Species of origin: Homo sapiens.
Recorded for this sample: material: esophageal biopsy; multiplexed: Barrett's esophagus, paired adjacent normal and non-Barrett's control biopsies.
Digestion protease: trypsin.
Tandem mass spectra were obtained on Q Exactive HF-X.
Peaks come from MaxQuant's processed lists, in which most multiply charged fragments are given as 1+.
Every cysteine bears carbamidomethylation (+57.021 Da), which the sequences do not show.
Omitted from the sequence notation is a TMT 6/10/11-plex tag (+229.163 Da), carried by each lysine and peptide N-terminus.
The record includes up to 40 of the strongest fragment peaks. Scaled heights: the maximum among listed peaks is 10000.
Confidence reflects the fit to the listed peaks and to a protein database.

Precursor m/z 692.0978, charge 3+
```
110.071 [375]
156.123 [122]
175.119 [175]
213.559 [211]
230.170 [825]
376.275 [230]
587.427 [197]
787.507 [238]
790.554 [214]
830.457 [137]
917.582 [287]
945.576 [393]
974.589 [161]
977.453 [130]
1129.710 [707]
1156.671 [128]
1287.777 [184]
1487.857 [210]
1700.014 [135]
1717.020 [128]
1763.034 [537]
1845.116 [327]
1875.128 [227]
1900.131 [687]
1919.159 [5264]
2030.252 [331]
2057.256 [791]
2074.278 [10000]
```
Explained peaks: 376.275 is y1, 790.554 is y3, 1129.710 is y6, 1287.777 is y8, 1487.857 is y10, 587.427 is b1, 787.507 is b3, 945.576 is b5, 1156.671 is b7, 917.582 is a5, 2074.278 is parent, 230.170 is cleaved tag
Leading candidate: KAEGTPNQGKK
Probability correct: 90%
Modifications: only the fixed ones | Molecular formula: C80[13C]16H164N20[15N]4O25 | Theoretical neutral mass: 2073.2718 Da | Precursor mass error: -0.1 ppm | Intensity explained: 58% | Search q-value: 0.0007 | From protein: Ribosome-binding protein 1 (RRBP1, Q9P2E9) | Measured neutral mass: 2073.272 Da | Residues the ladder does not order: A2-E3, G4-T5, P6-N7, G9-K10